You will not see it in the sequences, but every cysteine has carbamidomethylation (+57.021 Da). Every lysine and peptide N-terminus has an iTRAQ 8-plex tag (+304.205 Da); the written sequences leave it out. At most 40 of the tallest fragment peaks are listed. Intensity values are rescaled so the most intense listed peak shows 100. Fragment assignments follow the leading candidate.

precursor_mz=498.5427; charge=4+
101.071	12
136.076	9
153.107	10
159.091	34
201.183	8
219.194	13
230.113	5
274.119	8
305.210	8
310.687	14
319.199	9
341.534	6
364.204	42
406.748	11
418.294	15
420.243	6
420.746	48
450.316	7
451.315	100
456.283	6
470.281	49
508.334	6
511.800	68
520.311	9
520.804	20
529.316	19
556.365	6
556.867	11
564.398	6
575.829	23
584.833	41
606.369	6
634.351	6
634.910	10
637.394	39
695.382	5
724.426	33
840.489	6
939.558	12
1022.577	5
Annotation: [(451.315, "y1"), (637.394, "y2"), (319.199, "y2^2+"), (724.426, "y3"), (418.294, "b1"), (364.204, "b4^2+"), (840.489, "b5"), (420.746, "b5^2+"), (939.558, "b6"), (470.281, "b6^2+"), (520.804, "b7^2+"), (584.833, "b8^2+"), (310.687, "y2-NH3^2+"), (511.800, "b7-H2O^2+"), (575.829, "b8-H2O^2+"), (230.113, "internal-TQ"), (274.119, "internal-SW"), (101.071, "immonium Q"), (159.091, "immonium W"), (305.210, "tag ion")]
Top candidate: LGHDIVTQVSWK, 0.70; or LGHDLVTQVSWK, 0.30

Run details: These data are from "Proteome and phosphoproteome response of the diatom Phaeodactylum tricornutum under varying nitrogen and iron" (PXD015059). The sample is from Phaeodactylum tricornutum. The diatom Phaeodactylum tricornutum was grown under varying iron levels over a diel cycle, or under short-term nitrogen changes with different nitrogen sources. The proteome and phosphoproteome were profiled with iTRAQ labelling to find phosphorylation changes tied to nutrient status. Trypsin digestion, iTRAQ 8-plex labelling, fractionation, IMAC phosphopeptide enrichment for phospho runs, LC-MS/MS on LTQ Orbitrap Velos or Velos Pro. Conditions of this sample: material: cells. Proteolytic enzyme: trypsin. Instrument used: LTQ Orbitrap Velos.